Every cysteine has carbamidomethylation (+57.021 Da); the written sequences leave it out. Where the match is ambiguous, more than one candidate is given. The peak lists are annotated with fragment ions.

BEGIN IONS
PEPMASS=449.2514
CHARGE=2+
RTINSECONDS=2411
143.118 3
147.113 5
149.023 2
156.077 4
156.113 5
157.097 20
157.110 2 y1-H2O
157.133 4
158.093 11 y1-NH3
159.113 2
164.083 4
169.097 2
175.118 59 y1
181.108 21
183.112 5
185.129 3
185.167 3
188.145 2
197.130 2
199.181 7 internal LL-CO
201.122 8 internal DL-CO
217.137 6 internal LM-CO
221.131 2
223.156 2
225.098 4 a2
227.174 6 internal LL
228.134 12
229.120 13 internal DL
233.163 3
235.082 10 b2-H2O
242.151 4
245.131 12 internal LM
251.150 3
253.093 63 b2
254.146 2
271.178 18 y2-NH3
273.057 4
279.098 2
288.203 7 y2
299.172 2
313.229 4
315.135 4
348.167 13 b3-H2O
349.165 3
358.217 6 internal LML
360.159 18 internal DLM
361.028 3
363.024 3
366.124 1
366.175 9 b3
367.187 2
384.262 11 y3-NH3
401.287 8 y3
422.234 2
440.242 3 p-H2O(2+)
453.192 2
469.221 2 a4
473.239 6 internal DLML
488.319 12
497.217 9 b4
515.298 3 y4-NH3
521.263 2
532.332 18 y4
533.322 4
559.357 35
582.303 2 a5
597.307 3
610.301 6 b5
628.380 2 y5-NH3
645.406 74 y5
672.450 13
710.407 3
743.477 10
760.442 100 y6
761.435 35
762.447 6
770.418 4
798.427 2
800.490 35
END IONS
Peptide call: HDLMLLR, probability 99%
Mass error: -2.2 ppm
Bond coverage: 6 of 6
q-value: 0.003
Cleavage: one end was not made by the enzyme
Order not shown by the fragments: none

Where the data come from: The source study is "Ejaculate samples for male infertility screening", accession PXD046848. Sample species: Homo sapiens. Conditions of this sample: material: whole ejaculate; clinical group: healthy normozoospermic fertile. Digestion enzyme: trypsin. Tandem mass spectra were obtained on Q Exactive HF.